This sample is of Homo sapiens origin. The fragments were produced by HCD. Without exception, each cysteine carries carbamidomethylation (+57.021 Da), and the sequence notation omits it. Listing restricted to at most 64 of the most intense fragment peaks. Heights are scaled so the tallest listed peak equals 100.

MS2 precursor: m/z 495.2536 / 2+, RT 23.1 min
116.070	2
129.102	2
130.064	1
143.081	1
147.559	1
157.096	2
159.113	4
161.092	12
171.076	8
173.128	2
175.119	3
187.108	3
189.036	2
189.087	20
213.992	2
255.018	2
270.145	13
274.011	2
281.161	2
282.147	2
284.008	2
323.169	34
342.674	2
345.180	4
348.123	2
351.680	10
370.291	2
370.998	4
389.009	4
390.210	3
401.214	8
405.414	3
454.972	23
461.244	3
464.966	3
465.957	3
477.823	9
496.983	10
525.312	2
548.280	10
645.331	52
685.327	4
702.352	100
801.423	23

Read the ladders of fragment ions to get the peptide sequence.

Precursor neutral mass is 988.493 Da (m/z 495.2536, charge state 2+).

We read the y series from the C-terminus, starting from water plus a proton (19.018):
y1 175.119: +156.101 = R
y3 390.210: +215.091 = perhaps N + T, or Q + S (order unknown)
y4 461.244: +71.034 = A
y5 548.280: +87.036 = S
y6 645.331: +97.051 = P
y7 702.352: +57.021 = G
y8 801.423: +99.071 = V
Step from the final y ion to the whole peptide (MH+): 188.08 = perhaps G + M, or S + T (order unknown)

Starting from a proton (1.007), the b series reads from the N-terminus:
b2 189.087: +188.080 = perhaps G + M, or S + T (order unknown)
b ion 345.180: +156.093 = perhaps R, or G + V (order unknown)

From these steps alone: [gap 188.080]VGPSA[gap 215.091]R.

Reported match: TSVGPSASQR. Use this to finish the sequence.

188.080: TS, 188.080 by calculation
215.091: SQ, 215.091 by calculation
The whole peptide comes to 988.494 Da, against 988.493 measured.

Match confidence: 0.99
Peak identities:
129.102	VG-CO internal
157.096	VG internal
159.113	SV-CO internal
161.092	a2
171.076	b2-H2O
175.119	y1
187.108	SV internal
189.087	b2
270.145	b3-H2O
323.169	y6^2+
342.674	y7-H2O^2+
345.180	b4
351.680	y7^2+
390.210	y3
401.214	y8^2+
461.244	y4
548.280	y5
645.331	y6
685.327	y7-NH3
702.352	y7
801.423	y8